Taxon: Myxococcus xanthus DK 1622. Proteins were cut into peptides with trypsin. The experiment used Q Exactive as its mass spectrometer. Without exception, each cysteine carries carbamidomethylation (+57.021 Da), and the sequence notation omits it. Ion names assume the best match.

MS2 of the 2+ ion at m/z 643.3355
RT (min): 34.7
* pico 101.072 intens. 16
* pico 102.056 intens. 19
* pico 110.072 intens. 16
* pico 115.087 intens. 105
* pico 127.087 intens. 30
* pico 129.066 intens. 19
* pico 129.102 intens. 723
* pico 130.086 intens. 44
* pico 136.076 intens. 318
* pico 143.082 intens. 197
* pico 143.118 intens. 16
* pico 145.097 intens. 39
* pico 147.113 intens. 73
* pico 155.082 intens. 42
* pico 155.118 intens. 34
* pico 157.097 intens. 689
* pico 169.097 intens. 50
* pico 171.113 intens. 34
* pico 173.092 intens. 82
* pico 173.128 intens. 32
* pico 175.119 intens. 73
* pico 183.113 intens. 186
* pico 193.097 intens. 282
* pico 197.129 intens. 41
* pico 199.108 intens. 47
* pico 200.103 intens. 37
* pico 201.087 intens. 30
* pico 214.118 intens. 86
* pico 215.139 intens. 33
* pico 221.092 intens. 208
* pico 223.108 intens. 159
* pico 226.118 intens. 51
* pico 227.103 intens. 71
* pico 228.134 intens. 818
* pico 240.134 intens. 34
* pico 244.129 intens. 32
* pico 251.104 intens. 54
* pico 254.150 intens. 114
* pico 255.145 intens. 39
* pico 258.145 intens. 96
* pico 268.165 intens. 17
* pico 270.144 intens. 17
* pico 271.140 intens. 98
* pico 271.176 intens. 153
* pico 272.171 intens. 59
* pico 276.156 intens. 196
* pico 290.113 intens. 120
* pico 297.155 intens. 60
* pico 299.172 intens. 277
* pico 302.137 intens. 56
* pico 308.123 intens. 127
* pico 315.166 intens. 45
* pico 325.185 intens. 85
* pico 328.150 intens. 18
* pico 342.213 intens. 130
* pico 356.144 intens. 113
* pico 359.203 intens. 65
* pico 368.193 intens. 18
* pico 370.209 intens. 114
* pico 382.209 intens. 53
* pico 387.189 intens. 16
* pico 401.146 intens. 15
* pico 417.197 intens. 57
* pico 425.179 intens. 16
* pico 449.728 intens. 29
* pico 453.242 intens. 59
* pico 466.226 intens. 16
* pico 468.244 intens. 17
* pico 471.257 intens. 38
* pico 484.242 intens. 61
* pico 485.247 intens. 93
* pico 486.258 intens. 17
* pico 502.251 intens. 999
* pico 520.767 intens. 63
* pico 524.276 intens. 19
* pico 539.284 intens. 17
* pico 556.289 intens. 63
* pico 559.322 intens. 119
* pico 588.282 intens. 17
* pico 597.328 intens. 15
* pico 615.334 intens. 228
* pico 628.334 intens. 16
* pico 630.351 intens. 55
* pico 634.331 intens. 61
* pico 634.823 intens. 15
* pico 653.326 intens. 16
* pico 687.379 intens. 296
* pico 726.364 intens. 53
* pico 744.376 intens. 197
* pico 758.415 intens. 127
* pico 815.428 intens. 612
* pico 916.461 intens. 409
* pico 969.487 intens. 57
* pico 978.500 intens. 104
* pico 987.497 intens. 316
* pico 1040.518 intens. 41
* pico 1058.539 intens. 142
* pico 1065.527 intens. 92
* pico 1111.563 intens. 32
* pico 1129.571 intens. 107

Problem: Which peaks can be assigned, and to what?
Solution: imm. E = 102.056, int AA-CO = 115.087, a2 = 129.102, y1-NH3 = 130.086, int AA = 143.082, int VA-CO = 143.118, int AT-CO = 145.097, y1 = 147.113, int AT-H2O = 155.082, b2 = 157.097, int VA = 171.113, int AT = 173.092, int PE-CO = 199.108, int AE = 201.087, int AAA = 214.118, int AAT-H2O = 226.118, int PE = 227.103, b3 = 228.134, int AAT = 244.129, y2-H2O = 258.145, a4 = 271.176, y2 = 276.156, b4 = 299.172, int TAE = 302.137, int AAAT = 315.166, a5 = 342.213, int PEE = 356.144, b5 = 370.209, y3-H2O = 387.189, y8-H2O(2+) = 449.728, b6-H2O = 453.242, b6 = 471.257, y4-H2O = 484.242, y9-H2O(2+) = 485.247, y4 = 502.251, y10-H2O(2+) = 520.767, y11-H2O(2+) = 556.289, y5-H2O = 597.328, y5 = 615.334, prec-H2O(2+) = 634.331, prec-NH3(2+) = 634.823, b8-H2O = 653.326, y6-H2O = 726.364, y6 = 744.376, y8 = 916.461, y9-H2O = 969.487, y9 = 987.497, y10-H2O = 1040.518, y10 = 1058.539, y11-H2O = 1111.563, y11 = 1129.571

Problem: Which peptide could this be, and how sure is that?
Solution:
1) GVAAATAELPEEK, probability 0.99